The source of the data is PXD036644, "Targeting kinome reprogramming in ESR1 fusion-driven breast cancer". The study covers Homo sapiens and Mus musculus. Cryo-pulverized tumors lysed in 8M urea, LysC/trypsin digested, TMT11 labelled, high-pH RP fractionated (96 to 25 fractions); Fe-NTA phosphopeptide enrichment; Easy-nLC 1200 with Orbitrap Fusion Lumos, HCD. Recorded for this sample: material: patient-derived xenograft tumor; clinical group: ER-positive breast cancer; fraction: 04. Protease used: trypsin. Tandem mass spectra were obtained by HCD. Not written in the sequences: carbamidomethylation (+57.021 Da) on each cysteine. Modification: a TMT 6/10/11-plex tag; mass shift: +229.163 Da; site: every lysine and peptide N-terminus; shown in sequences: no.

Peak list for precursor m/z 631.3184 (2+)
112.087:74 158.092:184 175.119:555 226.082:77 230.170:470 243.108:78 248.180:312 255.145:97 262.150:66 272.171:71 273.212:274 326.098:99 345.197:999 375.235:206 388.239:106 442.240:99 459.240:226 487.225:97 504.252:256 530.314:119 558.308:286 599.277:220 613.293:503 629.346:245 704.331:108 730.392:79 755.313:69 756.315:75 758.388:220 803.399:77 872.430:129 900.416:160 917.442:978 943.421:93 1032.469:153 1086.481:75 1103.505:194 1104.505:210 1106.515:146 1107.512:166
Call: N[Deamidated]NVAENQSR - 0.99
Modifications: deamidation on N1 | Cleavages seen: 8 of 8 | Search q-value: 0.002 | Precursor neutral mass: 1260.622 Da | Stretches of unproven order: none
Peaks accounted for: 112.087 [Imm-R-NH3] | 158.092 [y1-NH3] | 175.119 [y1] | 230.170 [intact tag] | 243.108 [internal NQ] | 262.150 [y2] | 345.197 [b1] | 459.240 [b2] | 487.225 [y4-NH3] | 504.252 [y4] | 530.314 [a3] | 558.308 [b3] | 629.346 [b4] | 704.331 [y6] | 730.392 [a5] | 758.388 [b5] | 803.399 [y7] | 872.430 [b6] | 900.416 [y8-NH3] | 917.442 [y8]